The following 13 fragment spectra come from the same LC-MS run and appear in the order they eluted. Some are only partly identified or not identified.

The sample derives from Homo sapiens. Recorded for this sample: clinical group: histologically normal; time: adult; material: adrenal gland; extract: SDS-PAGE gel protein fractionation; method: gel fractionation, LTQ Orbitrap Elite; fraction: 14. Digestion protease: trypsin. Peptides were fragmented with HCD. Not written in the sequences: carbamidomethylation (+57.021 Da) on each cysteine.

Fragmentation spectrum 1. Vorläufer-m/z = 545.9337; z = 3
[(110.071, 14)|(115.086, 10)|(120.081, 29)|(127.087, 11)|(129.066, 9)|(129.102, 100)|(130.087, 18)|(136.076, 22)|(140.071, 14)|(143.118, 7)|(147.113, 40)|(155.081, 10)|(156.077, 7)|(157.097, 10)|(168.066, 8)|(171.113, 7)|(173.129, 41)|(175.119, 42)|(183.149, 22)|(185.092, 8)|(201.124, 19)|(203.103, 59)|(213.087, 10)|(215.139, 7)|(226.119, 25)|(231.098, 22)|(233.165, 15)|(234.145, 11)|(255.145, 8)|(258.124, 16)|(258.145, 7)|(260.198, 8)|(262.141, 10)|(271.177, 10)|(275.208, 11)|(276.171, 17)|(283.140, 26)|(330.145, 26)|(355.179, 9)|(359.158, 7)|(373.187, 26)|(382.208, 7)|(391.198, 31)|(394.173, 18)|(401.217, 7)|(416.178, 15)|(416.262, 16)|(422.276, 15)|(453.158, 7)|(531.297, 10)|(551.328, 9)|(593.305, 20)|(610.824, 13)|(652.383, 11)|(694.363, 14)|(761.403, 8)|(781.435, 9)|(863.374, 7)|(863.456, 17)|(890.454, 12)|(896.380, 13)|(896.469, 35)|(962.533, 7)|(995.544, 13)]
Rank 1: TEQGPQVDETQ[+0.9840]FKK
Certainty: 85%
Alternative assignments: TEQGPQ[+0.9840]VDETQFKK [15%]
Peak labels for the leading candidate: 147.113 -> y1 +K | 275.208 -> y2 +K | 422.276 -> y3 +F | 231.098 -> b2 +TE | 359.158 -> b3 +Q | 416.178 -> b4 +G | 129.102 -> y1-H2O | 130.087 -> y1-NH3 | 213.087 -> b2-H2O | 203.103 -> a2 | 283.140 -> QGP internal | 382.208 -> GPQV internal | 120.081 -> F immonium

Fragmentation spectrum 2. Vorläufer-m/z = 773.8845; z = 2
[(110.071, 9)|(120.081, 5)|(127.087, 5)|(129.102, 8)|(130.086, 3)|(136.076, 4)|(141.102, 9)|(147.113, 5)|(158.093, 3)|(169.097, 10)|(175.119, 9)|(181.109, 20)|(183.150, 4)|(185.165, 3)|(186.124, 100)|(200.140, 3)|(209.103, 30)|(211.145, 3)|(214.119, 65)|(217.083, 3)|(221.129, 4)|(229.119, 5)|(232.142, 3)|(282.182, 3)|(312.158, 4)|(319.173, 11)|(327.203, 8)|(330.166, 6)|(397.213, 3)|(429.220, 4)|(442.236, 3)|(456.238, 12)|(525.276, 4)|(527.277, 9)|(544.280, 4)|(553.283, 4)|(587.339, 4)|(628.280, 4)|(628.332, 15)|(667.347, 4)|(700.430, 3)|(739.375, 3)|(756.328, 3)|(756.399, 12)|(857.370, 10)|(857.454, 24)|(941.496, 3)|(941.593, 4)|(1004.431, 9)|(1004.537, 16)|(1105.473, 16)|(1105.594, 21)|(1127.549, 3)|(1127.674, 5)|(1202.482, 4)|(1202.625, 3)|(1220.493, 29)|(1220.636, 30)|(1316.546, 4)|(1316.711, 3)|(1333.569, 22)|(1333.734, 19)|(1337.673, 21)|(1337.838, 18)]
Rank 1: NVIN[+0.9840]TFTQTAHSGR
Certainty: 99%
Peak labels: 175.119 -> y1 +R | 232.142 -> y2 +G | 319.173 -> y3 +S | 456.238 -> y4 +H | 527.277 -> y5 +A | 628.332 -> y6 +T | 429.220 -> y8 2+ +TQ | 553.283 -> y10 2+ +TF | 214.119 -> b2 +NV | 327.203 -> b3 +I | 442.236 -> b4 +N[+0.9840] | 158.093 -> y1-NH3 | 544.280 -> y10-H2O 2+ | 525.276 -> b5-H2O | 186.124 -> a2 | 312.158 -> IN[+0.9840]T-H2O internal | 330.166 -> IN[+0.9840]T internal | 110.071 -> H immonium | 120.081 -> F immonium

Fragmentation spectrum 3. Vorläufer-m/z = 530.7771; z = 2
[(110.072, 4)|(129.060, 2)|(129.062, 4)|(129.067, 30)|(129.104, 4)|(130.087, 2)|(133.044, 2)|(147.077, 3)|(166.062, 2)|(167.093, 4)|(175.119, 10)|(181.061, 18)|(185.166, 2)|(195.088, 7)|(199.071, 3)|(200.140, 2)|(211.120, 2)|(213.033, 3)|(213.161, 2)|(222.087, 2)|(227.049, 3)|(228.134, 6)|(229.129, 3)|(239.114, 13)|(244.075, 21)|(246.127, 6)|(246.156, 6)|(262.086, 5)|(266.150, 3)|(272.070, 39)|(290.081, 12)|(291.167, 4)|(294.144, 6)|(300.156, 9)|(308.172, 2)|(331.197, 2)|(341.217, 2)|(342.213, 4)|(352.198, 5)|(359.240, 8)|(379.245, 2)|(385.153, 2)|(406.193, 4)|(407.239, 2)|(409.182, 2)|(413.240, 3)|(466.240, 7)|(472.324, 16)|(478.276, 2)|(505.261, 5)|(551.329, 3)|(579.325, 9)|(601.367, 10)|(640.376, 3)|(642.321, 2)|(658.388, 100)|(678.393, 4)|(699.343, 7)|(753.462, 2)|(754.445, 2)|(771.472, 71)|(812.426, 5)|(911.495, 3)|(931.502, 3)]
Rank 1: [+42.0106]-SCIGEILAR
Certainty: 99%
Peak labels: 175.119 -> y1 +R | 246.156 -> y2 +A | 359.240 -> y3 +L | 472.324 -> y4 +I | 601.367 -> y5 +E | 658.388 -> y6 +G | 771.472 -> y7 +I | 931.502 -> y8 +C | 290.081 -> b2 +[+42.0106]-SC | 229.129 -> y2-NH3 | 342.213 -> y3-NH3 | 640.376 -> y6-H2O | 753.462 -> y7-H2O | 754.445 -> y7-NH3 | 272.070 -> b2-H2O | 385.153 -> b3-H2O | 262.086 -> a2 | 300.156 -> IGE internal | 413.240 -> IGEI internal | 133.044 -> C(cam) immonium

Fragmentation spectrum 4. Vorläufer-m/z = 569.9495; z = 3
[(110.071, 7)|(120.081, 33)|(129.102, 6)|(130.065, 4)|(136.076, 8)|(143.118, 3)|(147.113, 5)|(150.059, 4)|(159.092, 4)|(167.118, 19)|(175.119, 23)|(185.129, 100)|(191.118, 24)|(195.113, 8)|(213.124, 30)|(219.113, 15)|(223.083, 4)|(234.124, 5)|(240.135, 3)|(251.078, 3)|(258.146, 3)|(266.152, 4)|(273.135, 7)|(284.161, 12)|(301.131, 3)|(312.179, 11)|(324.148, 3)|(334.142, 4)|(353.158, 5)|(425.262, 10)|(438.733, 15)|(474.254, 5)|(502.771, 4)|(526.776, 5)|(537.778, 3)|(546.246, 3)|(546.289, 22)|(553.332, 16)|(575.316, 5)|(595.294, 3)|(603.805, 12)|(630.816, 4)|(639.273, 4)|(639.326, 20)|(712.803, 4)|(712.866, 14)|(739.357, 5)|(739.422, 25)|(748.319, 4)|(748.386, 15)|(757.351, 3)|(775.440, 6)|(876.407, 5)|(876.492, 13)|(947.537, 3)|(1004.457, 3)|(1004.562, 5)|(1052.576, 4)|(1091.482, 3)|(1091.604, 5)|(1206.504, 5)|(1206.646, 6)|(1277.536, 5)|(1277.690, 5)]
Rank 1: [+42.0106]-GIAFADSGAHWQLHR
Certainty: 99%
Peak labels: 175.119 -> y1 +R | 312.179 -> y2 +H | 425.262 -> y3 +L | 438.733 -> y6 2+ +HWQ | 474.254 -> y7 2+ +A | 213.124 -> b2 +[+42.0106]-GI | 284.161 -> b3 +A | 739.357 -> y13-H2O 2+ | 195.113 -> b2-H2O | 266.152 -> b3-H2O | 185.129 -> a2 | 191.118 -> AF-CO internal | 219.113 -> AF internal | 324.148 -> HW internal | 334.142 -> FAD internal | 353.158 -> SGAH internal | 110.071 -> H immonium | 120.081 -> F immonium | 159.092 -> W immonium

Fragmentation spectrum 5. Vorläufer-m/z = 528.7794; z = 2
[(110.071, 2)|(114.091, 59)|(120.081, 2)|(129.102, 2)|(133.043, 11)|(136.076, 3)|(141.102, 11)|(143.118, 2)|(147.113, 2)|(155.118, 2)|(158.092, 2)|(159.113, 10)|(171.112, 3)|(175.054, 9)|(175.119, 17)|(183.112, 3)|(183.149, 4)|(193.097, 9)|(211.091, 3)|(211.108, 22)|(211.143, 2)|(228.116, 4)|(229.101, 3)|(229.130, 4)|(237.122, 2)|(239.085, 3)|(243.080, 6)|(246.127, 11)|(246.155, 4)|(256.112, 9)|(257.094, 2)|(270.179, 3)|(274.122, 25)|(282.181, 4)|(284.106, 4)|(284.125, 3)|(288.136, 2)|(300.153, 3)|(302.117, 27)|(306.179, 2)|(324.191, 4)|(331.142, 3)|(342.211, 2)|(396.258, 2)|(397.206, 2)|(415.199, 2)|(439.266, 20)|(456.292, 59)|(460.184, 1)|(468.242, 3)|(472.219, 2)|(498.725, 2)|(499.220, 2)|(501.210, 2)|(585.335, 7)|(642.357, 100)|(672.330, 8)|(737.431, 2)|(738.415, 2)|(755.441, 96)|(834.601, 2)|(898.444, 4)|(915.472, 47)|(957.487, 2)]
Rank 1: [+42.0106]-VCLGEPLAR
Certainty: 99%
Peak labels: 175.119 -> y1 +R | 246.155 -> y2 +A | 456.292 -> y4 +PL | 585.335 -> y5 +E | 642.357 -> y6 +G | 755.441 -> y7 +L | 915.472 -> y8 +C | 302.117 -> b2 +[+42.0106]-VC | 415.199 -> b3 +L | 472.219 -> b4 +G | 158.092 -> y1-NH3 | 229.130 -> y2-NH3 | 342.211 -> y3-NH3 | 439.266 -> y4-NH3 | 737.431 -> y7-H2O | 738.415 -> y7-NH3 | 898.444 -> y8-NH3 | 284.106 -> b2-H2O | 114.091 -> a1 | 274.122 -> a2 | 143.118 -> LG-CO internal | 171.112 -> LG internal | 183.149 -> PL-CO internal | 211.143 -> PL internal | 282.181 -> PLA internal | 284.125 -> GEP internal | 300.153 -> LGE internal | 331.142 -> CLG internal | 397.206 -> LGEP internal | 460.184 -> CLGE internal | 133.043 -> C(cam) immonium

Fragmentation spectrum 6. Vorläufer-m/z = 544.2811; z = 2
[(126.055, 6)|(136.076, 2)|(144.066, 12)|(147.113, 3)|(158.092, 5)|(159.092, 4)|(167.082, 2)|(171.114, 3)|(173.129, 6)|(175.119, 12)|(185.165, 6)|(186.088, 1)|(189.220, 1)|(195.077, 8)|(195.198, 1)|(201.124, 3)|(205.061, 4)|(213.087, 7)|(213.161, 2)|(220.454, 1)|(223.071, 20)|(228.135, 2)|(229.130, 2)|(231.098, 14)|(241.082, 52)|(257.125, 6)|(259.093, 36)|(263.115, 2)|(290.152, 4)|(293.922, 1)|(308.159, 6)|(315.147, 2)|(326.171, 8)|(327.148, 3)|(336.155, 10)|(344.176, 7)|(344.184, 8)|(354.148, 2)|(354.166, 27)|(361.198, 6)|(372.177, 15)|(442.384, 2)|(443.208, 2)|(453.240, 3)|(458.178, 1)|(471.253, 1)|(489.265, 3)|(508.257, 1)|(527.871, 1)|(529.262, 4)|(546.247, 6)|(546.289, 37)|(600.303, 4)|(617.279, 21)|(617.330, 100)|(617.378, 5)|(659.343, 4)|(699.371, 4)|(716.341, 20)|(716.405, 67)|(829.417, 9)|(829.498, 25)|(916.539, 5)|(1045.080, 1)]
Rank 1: [+42.0106]-ESLVAGQWR
Certainty: 99%
Peak labels: 175.119 -> y1 +R | 361.198 -> y2 +W | 489.265 -> y3 +Q | 259.093 -> b2 +[+42.0106]-ES | 372.177 -> b3 +L | 471.253 -> b4 +V | 158.092 -> y1-NH3 | 344.176 -> y2-NH3 | 241.082 -> b2-H2O | 354.166 -> b3-H2O | 453.240 -> b4-H2O | 144.066 -> a1 | 231.098 -> a2 | 344.184 -> a3 | 228.135 -> VAG internal | 257.125 -> AGQ internal | 159.092 -> W immonium

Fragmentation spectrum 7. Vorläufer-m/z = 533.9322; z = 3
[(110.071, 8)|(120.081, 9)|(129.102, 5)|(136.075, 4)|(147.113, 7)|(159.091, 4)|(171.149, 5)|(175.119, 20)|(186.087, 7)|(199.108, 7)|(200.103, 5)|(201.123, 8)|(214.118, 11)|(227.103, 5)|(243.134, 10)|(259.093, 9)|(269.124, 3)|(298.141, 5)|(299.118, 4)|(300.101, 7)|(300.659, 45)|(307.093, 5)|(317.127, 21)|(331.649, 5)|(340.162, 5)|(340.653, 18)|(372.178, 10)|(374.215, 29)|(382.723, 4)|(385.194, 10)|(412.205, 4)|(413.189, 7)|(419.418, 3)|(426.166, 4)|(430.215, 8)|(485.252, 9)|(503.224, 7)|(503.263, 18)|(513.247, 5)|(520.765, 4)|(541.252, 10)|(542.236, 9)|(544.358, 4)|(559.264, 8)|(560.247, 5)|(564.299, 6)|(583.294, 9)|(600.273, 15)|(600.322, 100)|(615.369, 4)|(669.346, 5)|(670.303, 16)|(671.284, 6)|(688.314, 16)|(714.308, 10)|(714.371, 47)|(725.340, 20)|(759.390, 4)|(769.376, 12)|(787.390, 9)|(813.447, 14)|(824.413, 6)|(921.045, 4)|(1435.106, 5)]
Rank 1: QGMLEEVVNPEAQR
Certainty: 99%
Peak labels: 175.119 -> y1 +R | 374.215 -> y3 +AQ | 503.263 -> y4 +E | 300.659 -> y5 2+ +P | 186.087 -> b2 +QG | 317.127 -> b3 +M | 430.215 -> b4 +L | 559.264 -> b5 +E | 485.252 -> y4-H2O | 299.118 -> b3-H2O | 300.101 -> b3-NH3 | 412.205 -> b4-H2O | 413.189 -> b4-NH3 | 541.252 -> b5-H2O | 542.236 -> b5-NH3 | 199.108 -> PE-CO internal | 200.103 -> AQ internal | 214.118 -> VN internal | 227.103 -> PE internal | 243.134 -> LE internal | 259.093 -> EE internal | 298.141 -> PEA internal | 372.178 -> LEE internal

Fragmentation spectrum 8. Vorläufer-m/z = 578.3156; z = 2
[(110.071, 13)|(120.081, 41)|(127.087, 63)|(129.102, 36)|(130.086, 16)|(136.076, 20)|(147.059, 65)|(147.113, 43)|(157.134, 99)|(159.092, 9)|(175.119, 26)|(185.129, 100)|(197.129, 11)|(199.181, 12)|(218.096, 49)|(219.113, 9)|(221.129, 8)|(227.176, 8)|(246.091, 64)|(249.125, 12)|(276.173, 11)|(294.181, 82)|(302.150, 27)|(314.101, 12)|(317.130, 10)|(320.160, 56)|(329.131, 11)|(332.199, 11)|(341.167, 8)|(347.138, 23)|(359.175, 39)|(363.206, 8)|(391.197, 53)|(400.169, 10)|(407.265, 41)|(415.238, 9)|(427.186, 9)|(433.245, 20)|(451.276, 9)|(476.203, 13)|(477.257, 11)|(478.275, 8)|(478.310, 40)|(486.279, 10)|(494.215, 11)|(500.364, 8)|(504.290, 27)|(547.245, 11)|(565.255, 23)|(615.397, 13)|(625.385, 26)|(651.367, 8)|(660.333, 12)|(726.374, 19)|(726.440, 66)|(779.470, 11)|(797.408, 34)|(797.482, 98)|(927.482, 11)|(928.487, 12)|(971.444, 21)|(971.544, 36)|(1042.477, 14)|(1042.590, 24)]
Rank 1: [+43.0058]-LAMATFALFK
Certainty: 99%
Peak labels: 147.113 -> y1 +K | 294.181 -> y2 +F | 407.265 -> y3 +L | 928.487 -> y8 | 359.175 -> b3 +[+43.0058]-LAM | 130.086 -> y1-NH3 | 276.173 -> y2-H2O | 341.167 -> b3-H2O | 129.102 -> a1 | 302.150 -> ATF-H2O internal | 320.160 -> ATF internal | 332.199 -> FAL internal | 391.197 -> ATFA internal | 433.245 -> TFAL internal | 120.081 -> F immonium

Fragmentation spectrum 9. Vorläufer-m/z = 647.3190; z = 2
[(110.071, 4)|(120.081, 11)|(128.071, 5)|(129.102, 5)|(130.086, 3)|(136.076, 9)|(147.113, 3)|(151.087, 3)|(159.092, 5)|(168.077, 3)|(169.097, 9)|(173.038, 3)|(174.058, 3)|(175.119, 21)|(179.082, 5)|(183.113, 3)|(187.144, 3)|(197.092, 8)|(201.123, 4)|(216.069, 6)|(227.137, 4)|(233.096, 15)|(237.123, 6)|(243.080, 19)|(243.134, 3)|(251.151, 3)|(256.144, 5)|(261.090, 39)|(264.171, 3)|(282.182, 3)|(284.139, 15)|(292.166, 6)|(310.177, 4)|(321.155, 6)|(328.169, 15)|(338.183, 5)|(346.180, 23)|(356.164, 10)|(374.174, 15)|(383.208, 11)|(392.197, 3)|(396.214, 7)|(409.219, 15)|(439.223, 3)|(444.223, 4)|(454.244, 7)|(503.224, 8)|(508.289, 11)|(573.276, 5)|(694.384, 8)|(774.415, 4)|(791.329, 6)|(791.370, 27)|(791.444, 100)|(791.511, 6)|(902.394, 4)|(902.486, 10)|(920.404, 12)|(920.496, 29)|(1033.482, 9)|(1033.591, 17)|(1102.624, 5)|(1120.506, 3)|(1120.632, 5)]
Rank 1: [+42.0106]-MSLEPWVAYR
Certainty: 99%
Peak labels: 175.119 -> y1 +R | 338.183 -> y2 +Y | 409.219 -> y3 +A | 508.289 -> y4 +V | 396.214 -> y6 2+ +PW | 174.058 -> b1 +[+42.0106]-M | 261.090 -> b2 +S | 374.174 -> b3 +L | 321.155 -> y2-NH3 | 392.197 -> y3-NH3 | 243.080 -> b2-H2O | 356.164 -> b3-H2O | 233.096 -> a2 | 346.180 -> a3 | 383.208 -> PWV internal | 454.244 -> PWVA internal | 136.076 -> Y immonium | 159.092 -> W immonium

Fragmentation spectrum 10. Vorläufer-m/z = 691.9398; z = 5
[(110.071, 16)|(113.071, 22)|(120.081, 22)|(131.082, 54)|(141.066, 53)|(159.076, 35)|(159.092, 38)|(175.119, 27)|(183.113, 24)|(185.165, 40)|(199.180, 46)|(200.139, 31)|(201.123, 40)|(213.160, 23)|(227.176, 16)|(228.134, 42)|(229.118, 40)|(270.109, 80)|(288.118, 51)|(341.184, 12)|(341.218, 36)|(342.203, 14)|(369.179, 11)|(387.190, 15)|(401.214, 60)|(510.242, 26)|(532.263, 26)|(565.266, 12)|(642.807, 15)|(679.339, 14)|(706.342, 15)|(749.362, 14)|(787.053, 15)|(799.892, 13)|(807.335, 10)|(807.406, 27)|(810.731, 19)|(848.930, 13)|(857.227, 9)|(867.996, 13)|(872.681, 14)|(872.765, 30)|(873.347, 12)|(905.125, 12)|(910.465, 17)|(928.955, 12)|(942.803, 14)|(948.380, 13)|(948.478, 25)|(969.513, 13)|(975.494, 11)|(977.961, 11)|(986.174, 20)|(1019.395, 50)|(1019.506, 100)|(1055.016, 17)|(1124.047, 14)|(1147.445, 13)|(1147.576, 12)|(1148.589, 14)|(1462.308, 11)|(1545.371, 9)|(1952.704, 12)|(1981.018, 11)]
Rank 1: GTEVIIN[+0.9840]LWALHHNEKEWHQPDQFMPER
Certainty: 35%
Alternative assignments: GTEVIINLWALHHN[+0.9840]EKEWHQPDQFMPER [35%]; GTEVIINLWALHHNEKEWHQPDQFMPER picked at isotope +1 [15%]
Peak labels for the leading candidate: 175.119 -> y1 +R | 401.214 -> y3 +PE | 532.263 -> y4 +M | 510.242 -> y8 2+ | 159.076 -> b2 +GT | 288.118 -> b3 +E | 387.190 -> b4 +V | 975.494 -> b24 3+ | 565.266 -> y9-H2O 2+ | 141.066 -> b2-H2O | 270.109 -> b3-H2O | 369.179 -> b4-H2O | 131.082 -> a2 | 342.203 -> EVI internal | 110.071 -> H immonium | 120.081 -> F immonium | 159.092 -> W immonium

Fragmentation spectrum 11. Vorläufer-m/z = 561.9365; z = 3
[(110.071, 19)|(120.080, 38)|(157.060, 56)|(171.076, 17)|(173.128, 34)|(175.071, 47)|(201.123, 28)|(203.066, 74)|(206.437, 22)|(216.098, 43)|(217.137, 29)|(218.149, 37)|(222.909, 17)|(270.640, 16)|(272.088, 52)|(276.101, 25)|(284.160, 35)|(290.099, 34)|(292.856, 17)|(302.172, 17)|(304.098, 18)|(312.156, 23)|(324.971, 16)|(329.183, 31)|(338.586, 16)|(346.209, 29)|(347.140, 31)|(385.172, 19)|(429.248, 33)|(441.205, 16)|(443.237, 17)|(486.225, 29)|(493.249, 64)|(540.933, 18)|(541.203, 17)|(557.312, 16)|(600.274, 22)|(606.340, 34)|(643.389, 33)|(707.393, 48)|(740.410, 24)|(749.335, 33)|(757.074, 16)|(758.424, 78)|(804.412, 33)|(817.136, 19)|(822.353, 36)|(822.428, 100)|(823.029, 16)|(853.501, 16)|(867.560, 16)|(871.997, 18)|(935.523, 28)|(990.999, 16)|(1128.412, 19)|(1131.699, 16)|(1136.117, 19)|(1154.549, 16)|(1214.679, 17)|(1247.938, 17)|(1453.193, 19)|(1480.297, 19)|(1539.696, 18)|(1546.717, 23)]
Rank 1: SDSITNMLDTLM[+15.9949]QAK
Certainty: 90%
Peak labels: 218.149 -> y2 +AK | 346.209 -> y3 +Q | 493.249 -> y4 +M[+15.9949] | 203.066 -> b2 +SD | 290.099 -> b3 +S | 201.123 -> y2-NH3 | 329.183 -> y3-NH3 | 429.248 -> y4-CH4SO | 272.088 -> b3-H2O | 385.172 -> b4-H2O | 486.225 -> b5-H2O | 175.071 -> a2 | 284.160 -> SIT-H2O internal | 302.172 -> SIT internal | 347.140 -> TNM internal

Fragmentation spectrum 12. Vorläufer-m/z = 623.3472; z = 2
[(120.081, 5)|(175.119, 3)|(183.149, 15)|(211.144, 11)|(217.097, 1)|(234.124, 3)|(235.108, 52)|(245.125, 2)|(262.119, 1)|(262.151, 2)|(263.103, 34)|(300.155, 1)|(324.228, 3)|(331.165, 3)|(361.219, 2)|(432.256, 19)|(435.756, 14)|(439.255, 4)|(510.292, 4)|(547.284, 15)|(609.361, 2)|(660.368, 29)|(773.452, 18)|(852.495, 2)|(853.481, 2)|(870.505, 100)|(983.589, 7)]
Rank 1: N[+0.9840]FLPLLDAVSR
Certainty: 99%
Peak labels: 175.119 -> y1 +R | 262.151 -> y2 +S | 361.219 -> y3 +V | 432.256 -> y4 +A | 547.284 -> y5 +D | 660.368 -> y6 +L | 773.452 -> y7 +L | 870.505 -> y8 +P | 435.756 -> y8 2+ | 983.589 -> y9 +L | 263.103 -> b2 +N[+0.9840]F | 245.125 -> y2-NH3 | 852.495 -> y8-H2O | 853.481 -> y8-NH3 | 235.108 -> a2 | 183.149 -> LP-CO internal | 211.144 -> LP internal | 300.155 -> LDA internal | 324.228 -> LPL internal | 439.255 -> PLLD internal | 510.292 -> PLLDA internal | 609.361 -> PLLDAV internal | 120.081 -> F immonium

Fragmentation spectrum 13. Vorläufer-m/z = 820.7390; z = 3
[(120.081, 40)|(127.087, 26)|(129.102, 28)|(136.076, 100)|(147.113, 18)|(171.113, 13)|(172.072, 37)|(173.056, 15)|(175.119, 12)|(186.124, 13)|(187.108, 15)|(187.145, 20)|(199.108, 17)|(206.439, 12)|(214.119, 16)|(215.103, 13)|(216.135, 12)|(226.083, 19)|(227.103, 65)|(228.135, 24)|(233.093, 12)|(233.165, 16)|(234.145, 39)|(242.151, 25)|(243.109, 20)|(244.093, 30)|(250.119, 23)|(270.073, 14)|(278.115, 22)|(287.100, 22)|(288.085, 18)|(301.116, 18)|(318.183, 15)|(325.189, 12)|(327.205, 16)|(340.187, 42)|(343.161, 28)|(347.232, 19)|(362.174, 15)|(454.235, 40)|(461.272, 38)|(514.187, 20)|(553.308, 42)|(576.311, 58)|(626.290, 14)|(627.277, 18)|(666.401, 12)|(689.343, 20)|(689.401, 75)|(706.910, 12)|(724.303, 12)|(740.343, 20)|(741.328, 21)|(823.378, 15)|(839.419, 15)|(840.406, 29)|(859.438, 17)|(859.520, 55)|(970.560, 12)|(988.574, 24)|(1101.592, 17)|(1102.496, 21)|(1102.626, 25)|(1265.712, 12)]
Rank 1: NGDPELNVIQNYNEGIIDNLSK picked at isotope +1
Certainty: 30%
Alternative assignments: N[+0.9840]GDPELNVIQNYNEGIIDNLSK [25%]; NGDPELNVIQN[+0.9840]YNEGIIDNLSK [10%]; NGDPELNVIQ[+0.9840]NYNEGIIDNLSK [10%]
Peak labels for the leading candidate: 147.113 -> y1 +K | 234.145 -> y2 +S | 347.232 -> y3 +L | 461.272 -> y4 +N | 172.072 -> b2 +NG | 287.100 -> b3 +D | 129.102 -> y1-H2O | 216.135 -> y2-H2O | 270.073 -> b3-NH3 | 301.116 -> NEG internal | 327.205 -> LNV internal | 340.187 -> PEL internal | 343.161 -> IDN internal | 136.076 -> Y immonium